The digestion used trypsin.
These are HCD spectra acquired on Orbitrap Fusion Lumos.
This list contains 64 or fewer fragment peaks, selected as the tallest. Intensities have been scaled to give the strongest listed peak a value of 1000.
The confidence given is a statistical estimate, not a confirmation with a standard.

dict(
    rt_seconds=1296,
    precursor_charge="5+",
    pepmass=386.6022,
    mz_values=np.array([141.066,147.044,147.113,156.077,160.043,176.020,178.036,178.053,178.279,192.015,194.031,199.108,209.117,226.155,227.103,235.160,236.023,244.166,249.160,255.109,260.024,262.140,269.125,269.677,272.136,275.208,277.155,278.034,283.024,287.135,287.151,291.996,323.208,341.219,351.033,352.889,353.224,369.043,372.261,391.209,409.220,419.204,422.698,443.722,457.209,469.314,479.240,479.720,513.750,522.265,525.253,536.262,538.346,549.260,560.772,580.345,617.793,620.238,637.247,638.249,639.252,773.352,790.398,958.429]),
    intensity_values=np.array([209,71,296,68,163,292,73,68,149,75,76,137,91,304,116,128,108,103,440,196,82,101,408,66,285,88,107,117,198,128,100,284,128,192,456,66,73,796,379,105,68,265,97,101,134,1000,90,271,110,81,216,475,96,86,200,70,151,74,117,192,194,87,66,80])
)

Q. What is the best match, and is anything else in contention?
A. YLYGRHMQANPEPPKK (99%)

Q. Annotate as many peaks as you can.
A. 147.113 y1, 275.208 y2, 372.261 y3, 469.314 y4, 235.160 y4^2, 277.155 b2, 790.398 b6, 525.253 b8^2, 560.772 b9^2, 617.793 b10^2, 580.345 y5-H2O, 249.160 a2, 323.208 PPK internal

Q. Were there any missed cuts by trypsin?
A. Missed sites: 2, after R5 and K15.

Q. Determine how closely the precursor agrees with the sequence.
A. m/z calculated: 386.6018. Resulting error: +1.0 ppm.

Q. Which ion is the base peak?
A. m/z 469.314 represents y4, namely the last 4 residues (PPKK), charge 1+.